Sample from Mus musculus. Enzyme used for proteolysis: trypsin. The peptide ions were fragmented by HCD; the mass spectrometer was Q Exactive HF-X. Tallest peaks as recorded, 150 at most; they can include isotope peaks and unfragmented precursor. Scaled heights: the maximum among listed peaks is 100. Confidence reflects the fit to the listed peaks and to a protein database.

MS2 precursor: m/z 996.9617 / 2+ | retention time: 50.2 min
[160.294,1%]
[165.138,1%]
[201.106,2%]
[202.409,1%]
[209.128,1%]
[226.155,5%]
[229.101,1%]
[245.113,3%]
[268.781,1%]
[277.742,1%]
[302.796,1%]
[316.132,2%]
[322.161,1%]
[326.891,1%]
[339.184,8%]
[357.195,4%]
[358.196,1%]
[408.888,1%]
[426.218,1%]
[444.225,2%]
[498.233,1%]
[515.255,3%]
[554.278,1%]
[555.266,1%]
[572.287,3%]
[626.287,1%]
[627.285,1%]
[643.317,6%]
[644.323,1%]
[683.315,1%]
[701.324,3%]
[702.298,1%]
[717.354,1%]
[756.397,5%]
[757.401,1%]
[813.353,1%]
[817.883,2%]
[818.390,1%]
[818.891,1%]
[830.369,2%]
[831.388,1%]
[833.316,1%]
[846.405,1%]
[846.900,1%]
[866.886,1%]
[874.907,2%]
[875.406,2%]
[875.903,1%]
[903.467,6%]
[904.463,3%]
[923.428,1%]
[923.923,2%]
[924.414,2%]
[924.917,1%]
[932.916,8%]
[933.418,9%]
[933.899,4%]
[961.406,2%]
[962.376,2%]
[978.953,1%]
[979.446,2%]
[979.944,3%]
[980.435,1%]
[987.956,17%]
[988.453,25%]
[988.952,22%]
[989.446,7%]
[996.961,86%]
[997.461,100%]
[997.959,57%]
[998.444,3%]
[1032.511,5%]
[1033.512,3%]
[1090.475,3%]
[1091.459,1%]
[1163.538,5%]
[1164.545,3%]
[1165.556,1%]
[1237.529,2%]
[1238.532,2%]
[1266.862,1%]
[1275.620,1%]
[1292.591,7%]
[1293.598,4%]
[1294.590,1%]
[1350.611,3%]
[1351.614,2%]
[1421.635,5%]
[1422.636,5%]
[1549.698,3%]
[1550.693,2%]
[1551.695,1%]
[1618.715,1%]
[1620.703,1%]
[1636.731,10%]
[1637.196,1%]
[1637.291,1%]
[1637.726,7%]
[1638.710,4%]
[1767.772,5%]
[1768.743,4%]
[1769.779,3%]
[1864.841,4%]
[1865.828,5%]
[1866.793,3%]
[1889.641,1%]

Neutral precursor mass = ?
Neutral mass: 1991.909 Da; formula: (m/z − 1.00728) × 2.

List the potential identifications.
KPMSQEEMEFIQRGGPE [high]

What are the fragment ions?
997.461 (p++ 13C), 996.961 (p++), 997.959 (p++ 13C2), 988.453 (p-NH3++), 988.952 (p-NH3++ 13C), 987.956 (p-H2O++), 1636.731 (y14+), 933.418 (a8+), 932.916 (y16++), 339.184 (b3-H2O+), 1637.726 (y14+ 13C), 989.446 (p-NH3++ 13C2), 1292.591 (y11+), 903.467 (y8+), 643.317 (y6+), 1865.828 (y16+ 13C), 1767.772 (y15+), 1421.635 (y12+), 1163.538 (y10+), 1032.511 (y9+), 226.155 (b2+), 1422.636 (y12+ 13C), 756.397 (y7+), 1864.841 (y16+), 357.195 (b3+), 1293.598 (y11+ 13C), 245.113 (y2+), 701.324 (b6+), 515.255 (y5+), 1549.698 (y13+), 1090.475 (b9+), 1164.545 (y10+ 13C), 904.463 (y8+ 13C), 572.287 (b5+), 1350.611 (b11+), 1033.512 (y9+ 13C), 830.369 (b7+), 874.907 (b15++), 1550.693 (y13+ 13C), 817.883 (b13++), 923.923 (y16-H2O++), 1237.529 (b10+), 875.406 (b15++ 13C), 444.225 (b4+), 316.132 (PMS internal), 201.106 (PM-CO internal), 1351.614 (b11+ 13C), 961.406 (b8+), 1238.532 (b10+ 13C), 1294.590 (y11+ 13C2), 644.323 (y6+ 13C), 875.903 (b15++ 13C2), 229.101 (PM internal), 818.390 (b13++ 13C), 923.428 (b16++), 757.401 (y7+ 13C), 209.128 (b2-NH3+), 626.287 (y6-NH3+), 426.218 (b4-H2O+), 846.900 (b14++ 13C), 498.233 (y5-NH3+), 846.405 (b14++), 1618.715 (y14-H2O+), 818.891 (b13++ 13C2), 554.278 (b5-H2O+), 813.353 (b7-NH3+), 1551.695 (y13+ 13C2), 627.285 (y6-NH3+ 13C), 1165.556 (y10+ 13C2), 358.196 (b3+ 13C), 555.266 (b5-NH3+), 683.315 (b6-H2O+)